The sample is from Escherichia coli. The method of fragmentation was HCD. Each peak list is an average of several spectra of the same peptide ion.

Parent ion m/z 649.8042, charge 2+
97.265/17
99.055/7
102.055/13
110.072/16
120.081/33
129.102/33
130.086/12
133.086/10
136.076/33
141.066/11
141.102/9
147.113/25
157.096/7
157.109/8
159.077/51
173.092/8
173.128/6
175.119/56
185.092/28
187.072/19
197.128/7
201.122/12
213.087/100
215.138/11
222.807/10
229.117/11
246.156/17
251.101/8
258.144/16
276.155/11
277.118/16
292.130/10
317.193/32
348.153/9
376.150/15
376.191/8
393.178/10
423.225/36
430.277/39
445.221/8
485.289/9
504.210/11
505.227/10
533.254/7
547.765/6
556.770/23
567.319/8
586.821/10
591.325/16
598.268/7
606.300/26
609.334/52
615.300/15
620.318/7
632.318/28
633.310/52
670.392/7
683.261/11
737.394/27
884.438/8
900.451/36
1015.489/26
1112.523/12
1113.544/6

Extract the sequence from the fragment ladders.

The uncharged mass of the precursor at m/z 649.8042 (2+) is 1297.594 Da.

For the y series, read from the C-terminus and start from water plus a proton (19.018):
y1 175.119: +156.101 = R
y2 246.156: +71.037 = A
y3 317.193: +71.037 = A
y4 430.277: +113.084 = L/I
y5 609.334: +179.057 = Y(+15.99)
y6 737.394: +128.060 = Q
y7 900.451: +163.057 = Y
y8 1015.489: +115.038 = D
y9 1112.523: +97.034 = P
The whole peptide (MH+) lies 186.08 above the last y ion, matching perhaps W, or A + D, or E + G (order unknown)

Reading, N- to C-terminus: <gap 186.08>PDYQY[+15.9949]LAAR (unresolved stretches are given as masses). Each L may be isoleucine.

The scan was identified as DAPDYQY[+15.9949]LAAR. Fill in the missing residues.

Gap 186.08 -> DA (186.064)
Its calculated mass is 1297.594 Da, and the precursor gives 1297.594.

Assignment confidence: 99%
Interpreted peaks: {"175.12": "y1", "609.33": "y5", "159.08": "a2", "430.28": "y4", "900.45": "y7", "136.08": "imm. Y", "317.19": "y3", "737.39": "y6", "1015.49": "y8", "556.77": "y9++", "187.07": "b2", "246.16": "y2", "376.15": "int. PDY", "1112.52": "y9", "683.26": "int. PDYQY[+15.9949]", "504.21": "int. PDYQ", "157.11": "y1-H2O", "547.77": "y9-H2O++", "1113.54": "y9 M+1"}